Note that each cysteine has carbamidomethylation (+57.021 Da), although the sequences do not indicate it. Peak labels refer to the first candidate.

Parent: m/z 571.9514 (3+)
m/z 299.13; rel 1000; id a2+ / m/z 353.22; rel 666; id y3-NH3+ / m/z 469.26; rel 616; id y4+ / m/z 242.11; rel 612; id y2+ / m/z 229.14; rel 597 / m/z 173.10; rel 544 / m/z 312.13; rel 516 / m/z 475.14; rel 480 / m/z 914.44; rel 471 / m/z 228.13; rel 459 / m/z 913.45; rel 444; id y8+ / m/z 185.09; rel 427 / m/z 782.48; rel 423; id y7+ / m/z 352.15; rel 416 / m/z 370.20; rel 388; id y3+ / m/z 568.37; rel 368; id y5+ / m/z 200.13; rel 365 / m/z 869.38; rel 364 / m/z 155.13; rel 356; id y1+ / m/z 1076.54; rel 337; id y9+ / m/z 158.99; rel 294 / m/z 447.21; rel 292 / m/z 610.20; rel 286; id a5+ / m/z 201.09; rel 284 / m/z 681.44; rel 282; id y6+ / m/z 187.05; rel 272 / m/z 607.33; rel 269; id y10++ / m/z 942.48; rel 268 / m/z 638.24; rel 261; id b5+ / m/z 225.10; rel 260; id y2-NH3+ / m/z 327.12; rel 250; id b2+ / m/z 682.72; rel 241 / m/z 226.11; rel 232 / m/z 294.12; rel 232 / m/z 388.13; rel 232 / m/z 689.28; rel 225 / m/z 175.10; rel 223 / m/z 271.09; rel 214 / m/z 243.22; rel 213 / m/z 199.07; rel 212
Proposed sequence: YYSSHYMTLVVQSK[Label:13C(6)15N(2)] (99%)
Mods: a heavy SILAC label on K14
Monoisotopic mass: 1712.8323 Da
Precursor mass error: +0.0 ppm
Bond coverage: 11 of 13
Protein match: Nardilysin (NRDC, O43847)
Residues: 373-386
Order not shown by the fragments: none

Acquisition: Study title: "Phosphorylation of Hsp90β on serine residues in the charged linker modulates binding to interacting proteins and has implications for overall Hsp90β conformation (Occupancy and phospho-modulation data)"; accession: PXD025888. This one is from Homo sapiens. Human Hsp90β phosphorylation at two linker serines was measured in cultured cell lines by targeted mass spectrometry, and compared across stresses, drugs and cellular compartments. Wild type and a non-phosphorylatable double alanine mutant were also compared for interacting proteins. The mass spectrometer used for acquisition was Orbitrap Fusion. Fragments were measured at unit resolution, so match them within 0.5 m/z.